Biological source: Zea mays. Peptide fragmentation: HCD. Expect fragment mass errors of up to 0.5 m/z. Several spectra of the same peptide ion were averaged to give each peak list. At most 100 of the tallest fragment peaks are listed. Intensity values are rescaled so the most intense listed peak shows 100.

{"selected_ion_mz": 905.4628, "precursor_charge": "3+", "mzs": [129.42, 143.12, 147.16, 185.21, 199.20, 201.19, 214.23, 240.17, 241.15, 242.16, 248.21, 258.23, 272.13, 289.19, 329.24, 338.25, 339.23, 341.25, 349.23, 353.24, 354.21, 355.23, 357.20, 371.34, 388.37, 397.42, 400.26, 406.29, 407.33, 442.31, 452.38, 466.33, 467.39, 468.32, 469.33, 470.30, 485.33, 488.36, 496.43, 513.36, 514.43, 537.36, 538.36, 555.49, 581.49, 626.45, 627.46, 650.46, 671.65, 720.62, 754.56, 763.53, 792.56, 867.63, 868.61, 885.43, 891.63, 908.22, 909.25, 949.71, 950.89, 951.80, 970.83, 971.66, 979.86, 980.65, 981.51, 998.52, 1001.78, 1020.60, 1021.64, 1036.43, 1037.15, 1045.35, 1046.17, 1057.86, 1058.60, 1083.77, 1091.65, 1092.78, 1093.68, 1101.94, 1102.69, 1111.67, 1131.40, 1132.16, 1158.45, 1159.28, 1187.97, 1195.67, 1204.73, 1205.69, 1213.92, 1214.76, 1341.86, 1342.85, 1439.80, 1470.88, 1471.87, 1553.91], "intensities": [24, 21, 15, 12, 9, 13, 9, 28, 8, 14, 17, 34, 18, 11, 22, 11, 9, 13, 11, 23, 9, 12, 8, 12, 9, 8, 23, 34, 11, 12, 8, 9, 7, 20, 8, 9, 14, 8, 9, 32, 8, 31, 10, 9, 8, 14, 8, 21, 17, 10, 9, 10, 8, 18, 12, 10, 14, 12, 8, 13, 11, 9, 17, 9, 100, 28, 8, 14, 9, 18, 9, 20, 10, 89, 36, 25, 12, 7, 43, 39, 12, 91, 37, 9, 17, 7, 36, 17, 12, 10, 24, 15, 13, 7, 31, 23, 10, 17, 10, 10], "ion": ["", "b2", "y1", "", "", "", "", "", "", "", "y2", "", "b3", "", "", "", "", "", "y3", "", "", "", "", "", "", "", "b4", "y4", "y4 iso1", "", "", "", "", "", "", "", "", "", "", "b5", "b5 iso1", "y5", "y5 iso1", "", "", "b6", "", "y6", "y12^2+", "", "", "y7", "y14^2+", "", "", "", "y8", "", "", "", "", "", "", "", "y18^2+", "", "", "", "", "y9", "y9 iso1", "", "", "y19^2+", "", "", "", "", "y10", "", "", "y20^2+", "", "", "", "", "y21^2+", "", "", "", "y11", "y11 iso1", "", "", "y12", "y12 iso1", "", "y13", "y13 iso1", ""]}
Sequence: AAEQLLMGSTELEHLAEQLLMGTTK
Estimated confidence: very high, 99%
Mods: none
Formula: C116H196N30O40S2
Share of listed intensity explained: 47%
Backbone bonds with an ion: 20 of 24